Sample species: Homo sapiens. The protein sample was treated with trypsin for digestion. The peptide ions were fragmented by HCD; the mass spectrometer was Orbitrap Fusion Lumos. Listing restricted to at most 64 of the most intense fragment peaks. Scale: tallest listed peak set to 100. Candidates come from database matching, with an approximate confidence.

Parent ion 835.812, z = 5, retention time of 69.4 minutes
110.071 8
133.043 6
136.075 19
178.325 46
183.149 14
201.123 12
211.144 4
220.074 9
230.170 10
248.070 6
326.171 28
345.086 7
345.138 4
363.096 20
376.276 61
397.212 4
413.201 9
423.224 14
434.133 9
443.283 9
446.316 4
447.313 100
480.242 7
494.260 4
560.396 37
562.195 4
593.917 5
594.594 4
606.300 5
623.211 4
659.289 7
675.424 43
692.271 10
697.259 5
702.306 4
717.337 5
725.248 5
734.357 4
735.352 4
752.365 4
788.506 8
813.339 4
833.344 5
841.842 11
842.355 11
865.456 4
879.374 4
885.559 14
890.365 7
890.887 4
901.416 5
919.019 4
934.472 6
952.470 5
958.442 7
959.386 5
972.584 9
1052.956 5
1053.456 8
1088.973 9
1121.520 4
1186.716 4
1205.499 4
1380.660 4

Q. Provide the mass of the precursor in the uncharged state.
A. (m/z − 1.00728) × 5 = 4174.024 Da.

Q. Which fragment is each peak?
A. imm. H 110.071, a1 133.043, imm. Y 136.075, int PL-CO 183.149, int SI 201.123, int PL 211.144, a2 220.074, tag ion 230.170, b2 248.070, int PLD 326.171, b3-H2O 345.086, int SDAA 345.138, b3 363.096, y1 376.276, int SPLD 413.201, int PPLD 423.224, b4 434.133, y6++ 443.283, y2 447.313, int PPLDA 494.260, y3 560.396, b6 562.195, b17+++ 593.917, int PHATHD 659.289, y4 675.424, b13++ 692.271, a7 697.259, b20+++ 702.306, b7 725.248, y5 788.506, b15++ 813.339, b16++ 841.842, y6 885.559, b17++ 890.365, y15++ 919.019, y7 972.584, b20++ 1052.956, b20++ iso1 1053.456, y9 1186.716

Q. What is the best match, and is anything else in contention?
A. C[+57.0215]SDAAGYPHATHDLEGPPLDAYSIQGQHTISPLDLAK[+229.1629]
Confidence: 99%
Other contenders: none found

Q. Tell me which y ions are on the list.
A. y1, y2, y3, y4, y5, y6, y7, y9 and y15.

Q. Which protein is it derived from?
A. Poly(rC)-binding protein 1 (PCBP1, Q15365), residues 201 to 237.

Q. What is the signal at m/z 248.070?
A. Assignment for m/z 248.070: b2, i.e. the first 2 residues (CS), charge 1+.

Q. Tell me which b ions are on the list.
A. b2, b3, b4, b6, b7, b13, b15, b16, b17 and b20.